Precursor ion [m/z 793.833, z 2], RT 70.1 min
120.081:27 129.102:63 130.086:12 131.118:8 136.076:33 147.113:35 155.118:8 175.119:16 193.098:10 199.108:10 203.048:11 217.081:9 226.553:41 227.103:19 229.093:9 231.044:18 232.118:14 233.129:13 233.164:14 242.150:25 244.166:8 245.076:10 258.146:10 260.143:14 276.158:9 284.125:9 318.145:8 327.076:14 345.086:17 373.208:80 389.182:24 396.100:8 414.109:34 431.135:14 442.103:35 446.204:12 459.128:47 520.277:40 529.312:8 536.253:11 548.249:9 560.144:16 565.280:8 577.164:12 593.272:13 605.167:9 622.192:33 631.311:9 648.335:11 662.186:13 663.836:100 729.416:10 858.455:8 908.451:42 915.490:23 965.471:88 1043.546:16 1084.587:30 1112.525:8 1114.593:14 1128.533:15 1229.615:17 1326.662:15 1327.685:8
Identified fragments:
147.113 y(1)
276.158 y(2)
373.208 y(3)
520.277 y(4)
648.335 y(5)
908.451 y(7)
965.471 y(8)
1128.533 y(9)
231.044 b(2)
345.086 b(3)
459.128 b(4)
622.192 b(5)
129.102 y(1)-H2O
130.086 y(1)-NH3
258.146 y(2)-H2O
631.311 y(5)-NH3
327.076 b(3)-H2O
442.103 b(4)-NH3
605.167 b(5)-NH3
662.186 b(6)-NH3
203.048 a(2)
431.135 a(4)
199.108 int(PE-CO)
227.103 int(PE)
229.093 int(NN)
318.145 int(YGP)
389.182 int(PYQ)
446.204 int(GPYQ)
536.253 int(PYQF)
120.081 immonium F
136.076 immonium Y
Proposed sequence: C[Pyro-carbamidomethyl]SNNYGPYQFPEK, probability 0.75

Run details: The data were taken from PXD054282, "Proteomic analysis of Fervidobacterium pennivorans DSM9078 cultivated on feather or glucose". Source species: Fervidobacterium pennivorans DSM 9078. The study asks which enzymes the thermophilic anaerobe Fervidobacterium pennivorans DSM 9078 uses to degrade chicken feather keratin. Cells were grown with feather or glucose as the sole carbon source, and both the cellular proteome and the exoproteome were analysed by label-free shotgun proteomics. Recorded for this sample: strain: DSM 9078; genome: CP003260. Cleavage enzyme: trypsin. MS/MS acquired on Orbitrap Exploris 480.